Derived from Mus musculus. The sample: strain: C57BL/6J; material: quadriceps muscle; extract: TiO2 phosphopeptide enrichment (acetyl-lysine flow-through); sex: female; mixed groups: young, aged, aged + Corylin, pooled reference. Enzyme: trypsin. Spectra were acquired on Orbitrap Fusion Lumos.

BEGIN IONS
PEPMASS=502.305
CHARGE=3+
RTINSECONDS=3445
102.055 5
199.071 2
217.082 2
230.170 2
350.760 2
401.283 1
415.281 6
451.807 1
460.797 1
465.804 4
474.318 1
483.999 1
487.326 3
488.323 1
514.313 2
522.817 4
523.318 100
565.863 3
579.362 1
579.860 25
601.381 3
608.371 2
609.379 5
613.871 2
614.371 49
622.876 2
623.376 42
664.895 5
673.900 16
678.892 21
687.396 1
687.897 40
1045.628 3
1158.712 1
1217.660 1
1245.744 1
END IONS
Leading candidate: [TMT6plex]-K[TMT6plex]LETDISQI
Reliability: 99%
Intensity explained: 74%
Cleavages seen: 6 of 8
Precursor neutral mass: 1503.893 Da
Residues whose order the peaks leave open: K1-L2, Q8-I9
Interpreted peaks: b2++ (350.760); b3++ (415.281); b4++ (465.804); b5 (1045.628); b5++ (523.318); b6 (1158.712); b6++ (579.860); b7 (1245.744); b7++ (623.376); b5-H2O++ (514.313); b7-H2O++ (614.371); b8-NH3++ (678.892); TD-H2O internal (199.071); TD internal (217.082); E immonium (102.055); intact tag (230.170)